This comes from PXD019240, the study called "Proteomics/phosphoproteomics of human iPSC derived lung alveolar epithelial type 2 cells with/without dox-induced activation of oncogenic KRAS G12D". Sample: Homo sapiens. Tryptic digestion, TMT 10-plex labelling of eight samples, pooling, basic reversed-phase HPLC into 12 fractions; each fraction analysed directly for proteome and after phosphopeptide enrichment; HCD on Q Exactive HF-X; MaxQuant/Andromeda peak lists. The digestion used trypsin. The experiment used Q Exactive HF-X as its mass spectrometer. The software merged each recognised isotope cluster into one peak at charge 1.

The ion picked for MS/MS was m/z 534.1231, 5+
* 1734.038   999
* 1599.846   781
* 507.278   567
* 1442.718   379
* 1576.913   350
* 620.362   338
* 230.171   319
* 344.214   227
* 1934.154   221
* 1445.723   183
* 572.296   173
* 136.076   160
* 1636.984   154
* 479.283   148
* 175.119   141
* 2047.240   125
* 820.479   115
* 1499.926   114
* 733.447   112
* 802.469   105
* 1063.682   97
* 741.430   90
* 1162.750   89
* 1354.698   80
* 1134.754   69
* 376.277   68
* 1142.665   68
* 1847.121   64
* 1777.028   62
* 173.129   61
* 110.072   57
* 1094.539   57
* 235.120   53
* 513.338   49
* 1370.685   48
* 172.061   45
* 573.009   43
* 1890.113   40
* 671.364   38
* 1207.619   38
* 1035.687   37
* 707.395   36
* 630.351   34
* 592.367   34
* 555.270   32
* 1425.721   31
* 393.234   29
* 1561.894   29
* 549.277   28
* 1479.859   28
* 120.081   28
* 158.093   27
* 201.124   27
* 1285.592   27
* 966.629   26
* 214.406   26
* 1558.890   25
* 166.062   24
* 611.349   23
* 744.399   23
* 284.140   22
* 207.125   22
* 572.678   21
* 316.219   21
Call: [+229.1629]-NYLLSLPHK[+229.1629]NK[+229.1629]VPWNR 0.99
Mods: a TMT 6/10/11-plex tag on the N-terminus, a TMT 6/10/11-plex tag on K9 and a TMT 6/10/11-plex tag on K11
Mass error: +0.1 ppm
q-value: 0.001
Protein match: Mitogen-activated protein kinase 1 (MAPK1, P28482)
Location: 262-277
Taxon: Homo sapiens
Measured neutral mass: 2665.579 Da
Matched peaks: y1 175.12; y4 572.30; y5 671.36; y7 1142.67; y8 1499.93; y9 1636.98; y10 1734.04; y11 1847.12; y12 1934.15; y13 2047.24; b1 344.21; b2 507.28; b3 620.36; b4 733.45; b5 820.48; y1-NH3 158.09; y4-NH3 555.27; b5-H2O 802.47; a1 316.22; a2 479.28; a3 592.37; internal-LS-CO 173.13; internal-LS 201.12; internal-PH-CO 207.13; internal-PH 235.12; internal-PW 284.14; internal-HK[+229.1629]NK[+229.1629] 966.63; internal-PHK[+229.1629]NK[+229.1629] 1063.68; internal-PHK[+229.1629]NK[+229.1629]V 1162.75; H immonium 110.07; Y immonium 136.08; tag ion 230.17